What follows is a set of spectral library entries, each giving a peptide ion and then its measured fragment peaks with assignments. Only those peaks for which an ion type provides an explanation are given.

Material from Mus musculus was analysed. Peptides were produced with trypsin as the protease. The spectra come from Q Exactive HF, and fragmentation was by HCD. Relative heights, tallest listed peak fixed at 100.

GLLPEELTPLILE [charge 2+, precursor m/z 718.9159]
261.1443: 100 <y2>
148.0603: 60 <y1>
356.1444: 44 <internal PEE>
324.2274: 32 <internal LLP>
143.1177: 31 <a2>
469.2299: 25 <internal LPEE>
171.1127: 23 <b2>
570.2773: 21 <internal PEELT>
584.3672: 18 <y5>
130.0499: 18 <y1-H2O>
284.1969: 17 <b3>
312.1912: 16 <internal LTP>
425.2755: 13 <internal LTPL>
1063.6075: 10 <b10>
243.1337: 9 <y2-H2O>
639.3304: 8 <b6>
752.4144: 8 <b7>
441.2333: 7 <internal ELTP>
437.3130: 7 <internal PLIL>
853.4654: 7 <b8>
381.2488: 7 <b4>
950.5129: 6 <b9>
685.4153: 5 <y6>
611.3388: 5 <a6>
835.4526: 5 <b8-H2O>
1045.5884: 5 <b10-H2O>
Assignment confidence: 0.99